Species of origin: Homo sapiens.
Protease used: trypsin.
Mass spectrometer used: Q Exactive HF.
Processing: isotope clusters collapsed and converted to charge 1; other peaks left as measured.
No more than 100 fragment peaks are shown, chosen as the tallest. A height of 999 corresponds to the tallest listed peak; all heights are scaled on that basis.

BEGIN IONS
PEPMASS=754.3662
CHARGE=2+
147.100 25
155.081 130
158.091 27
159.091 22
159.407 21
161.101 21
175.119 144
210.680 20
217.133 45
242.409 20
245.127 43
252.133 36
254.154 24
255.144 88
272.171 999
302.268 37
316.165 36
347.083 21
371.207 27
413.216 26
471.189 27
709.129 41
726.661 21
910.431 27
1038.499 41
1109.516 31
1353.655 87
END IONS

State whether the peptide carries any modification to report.
None.

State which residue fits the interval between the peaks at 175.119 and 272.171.
The observed gap, 97.052, agrees with the residue mass of proline (P), 97.053.

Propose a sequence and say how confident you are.
GPPFAFVEFEDPR - almost certain, 99%

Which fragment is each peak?
155.081: b2+
158.091: y1-NH3+
175.119: y1+
217.133: internal PF-CO
245.127: internal PF
252.133: b3+
255.144: y2-NH3+
272.171: y2+
316.165: internal PFA
413.216: internal PPFA
1109.516: y9+
1353.655: y11+

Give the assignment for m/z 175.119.
m/z 175.119 corresponds to y1+, i.e. the last residue (R), charge 1+.